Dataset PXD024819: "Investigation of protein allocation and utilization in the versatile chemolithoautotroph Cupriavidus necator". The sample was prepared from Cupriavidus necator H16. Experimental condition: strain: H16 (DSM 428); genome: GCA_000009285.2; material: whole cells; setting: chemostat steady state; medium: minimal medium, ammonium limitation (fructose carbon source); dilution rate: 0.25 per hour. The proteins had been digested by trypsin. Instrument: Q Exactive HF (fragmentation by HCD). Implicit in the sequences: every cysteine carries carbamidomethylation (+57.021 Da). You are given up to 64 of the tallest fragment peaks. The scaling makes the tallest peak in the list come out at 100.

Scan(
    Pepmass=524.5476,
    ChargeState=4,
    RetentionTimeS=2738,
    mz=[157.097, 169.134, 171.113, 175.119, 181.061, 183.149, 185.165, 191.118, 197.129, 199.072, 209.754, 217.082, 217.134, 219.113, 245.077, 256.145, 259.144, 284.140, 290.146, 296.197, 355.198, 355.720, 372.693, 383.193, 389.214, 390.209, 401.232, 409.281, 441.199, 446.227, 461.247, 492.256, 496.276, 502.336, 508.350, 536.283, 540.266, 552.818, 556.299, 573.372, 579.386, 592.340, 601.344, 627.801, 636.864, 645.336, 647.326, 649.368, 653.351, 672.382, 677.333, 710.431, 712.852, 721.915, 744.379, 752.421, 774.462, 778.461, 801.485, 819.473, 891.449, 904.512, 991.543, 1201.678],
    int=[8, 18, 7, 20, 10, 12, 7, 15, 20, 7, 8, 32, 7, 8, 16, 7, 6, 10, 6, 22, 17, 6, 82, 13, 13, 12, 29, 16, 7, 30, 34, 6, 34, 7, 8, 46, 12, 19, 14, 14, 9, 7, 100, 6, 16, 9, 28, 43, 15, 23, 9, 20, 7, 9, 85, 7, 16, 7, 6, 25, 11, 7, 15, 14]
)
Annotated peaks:
| m/z | ion |
|---|---|
| 175.119 | y1 |
| 502.336 | y4 |
| 573.372 | y5 |
| 710.431 | y6 |
| 355.720 | y6²⁺ |
| 904.512 | y8 |
| 496.276 | y9²⁺ |
| 552.818 | y10²⁺ |
| 1201.678 | y11 |
| 601.344 | y11²⁺ |
| 401.232 | y11³⁺ |
| 636.864 | y12²⁺ |
| 672.382 | y13²⁺ |
| 721.915 | y14²⁺ |
| 778.461 | y15²⁺ |
| 245.077 | b2 |
| 441.199 | b4 |
| 540.266 | b5 |
| 653.351 | b6 |
| 752.421 | b7 |
| 991.543 | b10 |
| 592.340 | y11-H2O²⁺ |
| 819.473 | y16-NH3²⁺ |
| 217.082 | a2 |
| 296.197 | PVV internal |
| 355.198 | PLSG internal |
| 409.281 | PVVL internal |
| 492.256 | PLSGH internal |
| 508.350 | PVVLV internal |
| 579.386 | PVVLVA internal |
Hits:
* DEPVVLVAAPLSGHHATLLR, 99%
Theoretical neutral mass: 2094.1586 Da | Precursor mass error: +1.3 ppm | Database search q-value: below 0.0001 | Source protein: Intracellular poly(3-hydroxybutyrate) depolymerase (phaZ1, Q0KCI0) | Taxon: Cupriavidus necator | Stretches of unproven order: D1-E2, P3-V4, G13-H14, T17-L19